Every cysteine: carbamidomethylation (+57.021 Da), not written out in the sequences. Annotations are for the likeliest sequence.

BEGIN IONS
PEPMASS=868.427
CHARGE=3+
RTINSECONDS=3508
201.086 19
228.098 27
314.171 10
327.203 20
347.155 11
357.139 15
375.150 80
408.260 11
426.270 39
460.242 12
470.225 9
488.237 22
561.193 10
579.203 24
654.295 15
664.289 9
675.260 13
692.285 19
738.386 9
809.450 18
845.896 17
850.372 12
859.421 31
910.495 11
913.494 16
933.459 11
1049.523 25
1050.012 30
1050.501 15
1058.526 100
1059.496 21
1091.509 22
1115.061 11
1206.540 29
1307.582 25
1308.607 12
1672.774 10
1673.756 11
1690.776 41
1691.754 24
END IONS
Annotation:
933.459 y8
1091.509 y10
1206.540 y11
1307.582 y12
654.295 y12++
1690.776 y16
845.896 y16++
1058.526 y20++
1115.061 y21++
375.150 b4
488.237 b5
913.494 b9
1672.774 y16-H2O
1673.756 y16-NH3
1049.523 y20-H2O++
1050.012 y20-NH3++
228.098 b3-H2O
357.139 b4-H2O
470.225 b5-H2O
347.155 a4
460.242 a5
201.086 int. AE
314.171 int. AEI
327.203 int. PTK
426.270 int. PTKV
Candidate peptides: {"SSAEIPTKVPSAQTN(+0.98)GTTEEQVEAK": "high"}
Modifications: deamidation on N15
Formula: C108H179N29O45
Explained intensity: 72%
Bond coverage: 7 of 24
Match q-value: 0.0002
Neutral mass: 2602.259 Da

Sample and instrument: Biological source: Cricetulus griseus. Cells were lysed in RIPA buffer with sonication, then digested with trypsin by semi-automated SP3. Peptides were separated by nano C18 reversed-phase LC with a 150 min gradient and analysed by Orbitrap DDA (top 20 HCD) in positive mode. Recorded for this sample: strain: CHO-K1 (monoclonal antibody producing); material: cells; medium: SFM-II; treatment: 37 °C (no shift). The digest was prepared with trypsin. Fragmentation by HCD; spectra measured on Orbitrap Eclipse.